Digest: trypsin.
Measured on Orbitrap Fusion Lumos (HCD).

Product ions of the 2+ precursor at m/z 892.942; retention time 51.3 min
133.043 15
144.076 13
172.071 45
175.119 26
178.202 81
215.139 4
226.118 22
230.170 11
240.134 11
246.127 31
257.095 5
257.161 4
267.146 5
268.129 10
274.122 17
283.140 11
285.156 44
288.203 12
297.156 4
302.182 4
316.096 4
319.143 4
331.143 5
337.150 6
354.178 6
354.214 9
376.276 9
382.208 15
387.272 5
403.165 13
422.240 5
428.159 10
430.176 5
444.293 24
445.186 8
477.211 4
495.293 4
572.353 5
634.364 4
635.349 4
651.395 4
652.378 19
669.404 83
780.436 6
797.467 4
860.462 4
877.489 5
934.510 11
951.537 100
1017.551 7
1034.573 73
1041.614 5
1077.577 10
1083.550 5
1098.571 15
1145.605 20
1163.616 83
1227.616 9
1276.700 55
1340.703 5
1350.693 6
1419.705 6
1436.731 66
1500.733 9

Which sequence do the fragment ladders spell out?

Precursor record: m/z 892.942 | charge 2+ | neutral mass 1783.869 Da.

With water plus a proton (19.018) as the starting point, the y ladder from the C-terminus reads:
y1 175.119: +156.101 = R
y2 288.203: +113.084 = L/I
y3 387.272: +99.069 = V
y4 444.293: +57.021 = G
y5 572.353: +128.060 = Q
y6 669.404: +97.051 = P
y7 797.467: +128.063 = Q
y9 951.537: +154.070 = maybe G + P; order not shown
y10 1098.571: +147.034 = M(+15.99)
y11 1227.616: +129.045 = E
y12 1340.703: +113.087 = L/I
y13 1500.733: +160.030 = C(+57.02)
MH+ - last y ion: 284.14 = maybe F + H, or Q + R; order not shown

b series, read from the N-terminus, starting from a proton (1.007):
b2 172.071: +171.064 = maybe G + N; order not shown
b3 285.156: +113.085 = L/I
b4 445.186: +160.030 = C(+57.02)

From these steps alone: [171.064 Da]LC[+57.0215]LEM[+15.9949][154.070 Da]QPQGVLR. Each L may be isoleucine.

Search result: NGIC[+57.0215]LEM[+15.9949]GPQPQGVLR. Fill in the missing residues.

NG accounts for the 171.064 gap (calc. 171.064).
GP accounts for the 154.070 gap (calc. 154.074).
The whole peptide comes to 1783.871 Da, against 1783.869 measured.

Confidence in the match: high
Marked peaks:
y9	951.54
y11-CH4SO	1163.62
y6	669.40
y10-CH4SO	1034.57
y13-CH4SO	1436.73
y12-CH4SO	1276.70
b2	172.07
b3	285.16
IC[+57.0215]-CO internal	246.13
y1	175.12
y4	444.29
PQ internal	226.12
y6-NH3	652.38
IC[+57.0215] internal	274.12
y10	1098.57
PQGV internal	382.21
imm C(cam)	133.04
C[+57.0215]LE internal	403.17
a2	144.08
y2	288.20
GPQ internal	283.14
y9-NH3	934.51
b4-NH3	428.16
b3-NH3	268.13
y13	1500.73
y11	1227.62
b4	445.19
QPQ internal	354.18
y7-NH3	780.44
M[+15.9949]GPQ internal	430.18
y8-NH3	877.49
b3-H2O	267.15
y5	572.35
y3	387.27
GIC[+57.0215] internal	331.14
y12	1340.70
PQGVL internal	495.29
y7	797.47
a3	257.16